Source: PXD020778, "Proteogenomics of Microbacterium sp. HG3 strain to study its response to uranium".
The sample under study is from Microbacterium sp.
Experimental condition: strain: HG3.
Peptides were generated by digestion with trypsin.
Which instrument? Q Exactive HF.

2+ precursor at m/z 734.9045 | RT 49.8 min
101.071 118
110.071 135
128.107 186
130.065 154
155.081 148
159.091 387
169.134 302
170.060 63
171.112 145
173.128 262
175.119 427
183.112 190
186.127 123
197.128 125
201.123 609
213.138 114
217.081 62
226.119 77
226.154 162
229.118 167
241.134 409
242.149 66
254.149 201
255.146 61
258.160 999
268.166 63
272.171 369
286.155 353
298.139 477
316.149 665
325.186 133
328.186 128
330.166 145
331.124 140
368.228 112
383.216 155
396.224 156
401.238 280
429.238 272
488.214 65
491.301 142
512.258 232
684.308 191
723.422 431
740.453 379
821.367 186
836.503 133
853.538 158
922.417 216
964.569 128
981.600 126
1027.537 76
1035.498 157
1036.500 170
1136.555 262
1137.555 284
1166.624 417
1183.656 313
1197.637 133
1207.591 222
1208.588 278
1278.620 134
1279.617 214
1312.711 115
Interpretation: WVSDQIGAIARPR (confidence 0.99)
Calculated monoisotopic mass: 1467.7946 Da
Intensity explained: 37%
Cleavages seen: 6 of 12
Peak assignments: a2 at 258.16, y7-NH3 at 723.42, y1 at 175.12, y11-NH3 at 1166.62, immonium W at 159.09, y7 at 740.45, y2 at 272.17, b2 at 286.16, y11 at 1183.66, y8 at 853.54, y9(2+) at 491.30, int SDQ at 331.12, y8-NH3 at 836.50, b11 at 1197.64, y9-NH3 at 964.57, y9 at 981.60, immonium Q at 101.07, int IGA at 242.15, b4 at 488.21, y2-NH3 at 255.15
Probably mixed in: VTDIVAAGPVAATLTHGDEHAR (3+, m/z 734.38): b2 at 201.12, b3 at 316.15, y3 at 383.22, y4 at 512.26, y6 at 684.31, y7 at 821.37, y8 at 922.42, y9 at 1035.50, y12 at 1278.62